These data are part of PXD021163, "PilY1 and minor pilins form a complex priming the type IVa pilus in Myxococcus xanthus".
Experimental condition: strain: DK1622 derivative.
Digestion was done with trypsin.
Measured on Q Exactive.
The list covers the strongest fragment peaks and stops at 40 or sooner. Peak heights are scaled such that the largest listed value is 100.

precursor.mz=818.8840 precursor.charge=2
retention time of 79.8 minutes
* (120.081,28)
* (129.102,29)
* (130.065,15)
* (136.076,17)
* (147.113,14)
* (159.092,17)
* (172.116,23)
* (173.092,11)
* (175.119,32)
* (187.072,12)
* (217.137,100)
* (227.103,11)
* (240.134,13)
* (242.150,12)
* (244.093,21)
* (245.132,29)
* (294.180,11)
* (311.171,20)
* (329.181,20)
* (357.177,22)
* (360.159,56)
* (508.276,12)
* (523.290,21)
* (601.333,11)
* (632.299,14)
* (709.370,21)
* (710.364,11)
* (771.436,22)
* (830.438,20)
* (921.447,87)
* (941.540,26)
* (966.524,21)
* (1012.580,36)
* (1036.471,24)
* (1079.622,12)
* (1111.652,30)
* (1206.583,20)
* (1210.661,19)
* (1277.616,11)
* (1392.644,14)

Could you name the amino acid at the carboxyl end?
The residue is lysine (K).

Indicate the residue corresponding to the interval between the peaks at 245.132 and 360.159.
The residue mass of aspartate (D) is 115.027, which matches the gap of 115.027.

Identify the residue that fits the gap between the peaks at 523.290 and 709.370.
Spacing 186.080 -> tryptophan (W), residue mass 186.079.

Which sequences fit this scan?
MLDAGLDPDWTQFK (fairly high, 90%)

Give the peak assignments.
{"F immonium": 120.081, "y1-H2O": 129.102, "y1": 147.113, "W immonium": 159.092, "internal DA": 187.072, "a2": 217.137, "internal AGL": 242.150, "internal DAG": 244.093, "b2": 245.132, "y2": 294.180, "internal LDAG": 357.177, "b3": 360.159, "y4": 523.290, "y5": 709.370, "y7": 921.447, "y8": 1036.471, "y10": 1206.583, "y11": 1277.616, "y12": 1392.644}

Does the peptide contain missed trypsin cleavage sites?
Zero missed sites.

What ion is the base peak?
The peak at m/z 217.137 is the ion a2, which here means the first 2 residues (ML), charge 1+, minus CO.

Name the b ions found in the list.
b2 and b3.

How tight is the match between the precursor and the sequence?
Calculation gives m/z 818.8874, hence an error of -4.2 ppm.